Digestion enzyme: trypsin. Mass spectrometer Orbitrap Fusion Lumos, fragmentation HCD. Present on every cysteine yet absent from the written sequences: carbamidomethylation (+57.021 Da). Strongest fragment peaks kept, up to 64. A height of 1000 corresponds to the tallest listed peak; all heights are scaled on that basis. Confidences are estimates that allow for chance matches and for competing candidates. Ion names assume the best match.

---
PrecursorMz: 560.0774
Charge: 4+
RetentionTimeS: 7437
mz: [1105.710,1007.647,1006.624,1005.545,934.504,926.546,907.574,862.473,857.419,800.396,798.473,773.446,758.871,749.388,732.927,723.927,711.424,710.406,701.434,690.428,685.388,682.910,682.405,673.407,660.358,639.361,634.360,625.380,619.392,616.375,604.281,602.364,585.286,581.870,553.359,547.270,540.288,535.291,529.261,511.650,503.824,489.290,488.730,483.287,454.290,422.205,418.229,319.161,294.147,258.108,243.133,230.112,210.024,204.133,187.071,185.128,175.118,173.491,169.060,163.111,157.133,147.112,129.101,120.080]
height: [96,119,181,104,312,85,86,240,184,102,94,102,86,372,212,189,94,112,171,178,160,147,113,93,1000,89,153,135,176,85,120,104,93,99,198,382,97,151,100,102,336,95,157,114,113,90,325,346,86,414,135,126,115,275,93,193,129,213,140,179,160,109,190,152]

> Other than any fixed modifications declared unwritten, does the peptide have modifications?
Yes. Present: deamidation on N19.

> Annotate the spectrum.
y1 147.112, y2 204.133, y3 319.161, y4 418.229, y5 547.270, y6 660.358, y7 773.446, b8 907.574, b8(2+) 454.290, b9 1006.624, b9(2+) 503.824, b10 1105.710, b10(2+) 553.359, b11(2+) 581.870, b12(2+) 625.380, b13(2+) 682.405, b14(2+) 732.927, y1-H2O 129.101, y5-H2O 529.261, b12-H2O(2+) 616.375, b13-H2O(2+) 673.407, b14-H2O(2+) 723.927, int LA-CO 157.133, int LA 185.128, int IE 243.133, b13(2+)+i 682.910

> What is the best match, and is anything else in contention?
1. IKDRLPLAVVGSNTIIEVN[+0.9840]GK - almost certain, 99%

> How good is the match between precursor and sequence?
The error is +0.6 ppm relative to the theoretical m/z of 560.0770.